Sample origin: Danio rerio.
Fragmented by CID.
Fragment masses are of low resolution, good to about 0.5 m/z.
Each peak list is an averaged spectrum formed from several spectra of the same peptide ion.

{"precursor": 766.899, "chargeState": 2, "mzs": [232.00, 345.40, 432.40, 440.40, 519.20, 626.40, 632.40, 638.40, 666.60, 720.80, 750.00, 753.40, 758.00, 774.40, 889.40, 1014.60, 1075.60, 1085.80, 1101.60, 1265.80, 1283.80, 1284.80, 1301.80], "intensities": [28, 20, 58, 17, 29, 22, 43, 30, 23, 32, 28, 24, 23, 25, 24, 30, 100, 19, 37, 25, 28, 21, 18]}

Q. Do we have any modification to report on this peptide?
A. Nope.

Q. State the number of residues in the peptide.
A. 15 residues in total.

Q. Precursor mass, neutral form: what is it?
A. Multiplying (m/z − 1.00728) by 2 gives a neutral mass of 1531.783 Da.

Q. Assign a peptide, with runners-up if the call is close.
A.
1. ASVTVGEEQISSIGR (firm)

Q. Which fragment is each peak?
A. 232.00: y2 | 345.40: y3 | 432.40: y4 | 440.40: b5-18 | 519.20: y5 | 626.40: b7-18 | 632.40: y6 | 638.40: y12(2+) | 758.00: precursor-18(2+) | 889.40: y8 | 1014.60: b10 | 1075.60: y10 | 1101.60: b11 | 1283.80: b13-18 | 1284.80: b13-18+i | 1301.80: b13

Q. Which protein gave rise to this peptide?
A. D-aminoacyl-tRNA deacylase 1 (dtd1, F1QGC8), residues 11 to 25.